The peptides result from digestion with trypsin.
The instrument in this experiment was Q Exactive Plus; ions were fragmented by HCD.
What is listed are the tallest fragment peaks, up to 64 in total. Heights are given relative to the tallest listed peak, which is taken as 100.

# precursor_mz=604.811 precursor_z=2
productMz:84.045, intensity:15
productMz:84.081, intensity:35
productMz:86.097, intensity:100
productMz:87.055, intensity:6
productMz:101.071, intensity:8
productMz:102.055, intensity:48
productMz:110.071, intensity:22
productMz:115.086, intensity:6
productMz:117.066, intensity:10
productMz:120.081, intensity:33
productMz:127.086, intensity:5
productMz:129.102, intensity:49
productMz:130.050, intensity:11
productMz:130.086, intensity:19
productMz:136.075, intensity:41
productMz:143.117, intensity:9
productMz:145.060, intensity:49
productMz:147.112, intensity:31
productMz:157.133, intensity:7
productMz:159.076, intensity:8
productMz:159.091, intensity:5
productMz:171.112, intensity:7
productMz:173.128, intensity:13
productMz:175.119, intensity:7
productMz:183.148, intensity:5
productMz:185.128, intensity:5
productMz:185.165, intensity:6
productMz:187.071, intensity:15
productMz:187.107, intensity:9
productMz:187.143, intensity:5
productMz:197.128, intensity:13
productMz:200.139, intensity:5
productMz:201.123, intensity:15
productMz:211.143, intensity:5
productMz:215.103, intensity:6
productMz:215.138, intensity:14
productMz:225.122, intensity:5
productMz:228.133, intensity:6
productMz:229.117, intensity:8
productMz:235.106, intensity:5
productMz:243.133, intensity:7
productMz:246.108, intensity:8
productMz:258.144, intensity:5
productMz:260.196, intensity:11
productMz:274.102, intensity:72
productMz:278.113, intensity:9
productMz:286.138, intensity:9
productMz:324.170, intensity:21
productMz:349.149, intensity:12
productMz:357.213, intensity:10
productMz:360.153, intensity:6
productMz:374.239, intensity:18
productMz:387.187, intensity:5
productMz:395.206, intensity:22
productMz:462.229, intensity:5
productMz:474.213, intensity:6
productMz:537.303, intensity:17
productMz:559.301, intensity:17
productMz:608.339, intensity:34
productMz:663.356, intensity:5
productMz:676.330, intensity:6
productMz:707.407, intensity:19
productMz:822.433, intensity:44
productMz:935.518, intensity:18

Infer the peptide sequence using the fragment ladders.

Given a precursor m/z of 604.811 and a charge of 2+, the neutral mass equals 1207.607 Da.

y ions read from the C-terminal end; the starting point is water plus a proton (19.018):
y1 147.112: +128.094 = K
y2 260.196: +113.084 = L/I
y3 374.239: +114.043 = N
y4 537.303: +163.064 = Y
y5 608.339: +71.036 = A
y6 707.407: +99.068 = V
y7 822.433: +115.026 = D
y8 935.518: +113.085 = L/I
Going from the last y ion to the whole peptide (MH+): 273.10 = maybe C(+57.02) + L/I, or S + W; order not shown

We read the b series from the N-terminus, starting from a proton (1.007):
b2 145.060: +144.053 = maybe G + S; order not shown
b3 274.102: +129.042 = E
b4 387.187: +113.085 = L/I

Together the steps give (144.053 Da)ELDVAYNLK, with each open stretch written as its mass. Leu and Ile weigh the same, so both are written L.

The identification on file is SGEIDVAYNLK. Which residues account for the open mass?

- SG: calculated 144.053, observed 144.053
Whole peptide: calculated 1207.608 Da, measured 1207.607.

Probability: 99%
Ion assignments: 84.05 [immonium E-H2O], 84.08 [immonium K-NH3], 86.10 [immonium L/I], 87.06 [immonium N], 102.06 [immonium E], 117.07 [a2], 129.10 [y1-H2O], 130.09 [y1-NH3], 136.08 [immonium Y], 143.12 [internal VA-CO], 145.06 [b2], 147.11 [y1], 159.08 [internal GE-CO], 171.11 [internal VA], 187.07 [internal GE], 187.11 [internal DV-CO], 200.14 [internal NL-CO], 201.12 [internal ID-CO], 215.10 [internal DV], 215.14 [internal EI-CO], 225.12 [internal EI-H2O], 228.13 [internal NL], 229.12 [internal ID], 235.11 [internal AY], 243.13 [internal EI], 246.11 [a3], 260.20 [y2], 274.10 [b3], 278.11 [internal YN], 286.14 [internal DVA], 349.15 [internal AYN], 357.21 [y3-NH3], 374.24 [y3], 387.19 [b4], 537.30 [y4], 608.34 [y5], 707.41 [y6], 822.43 [y7], 935.52 [y8]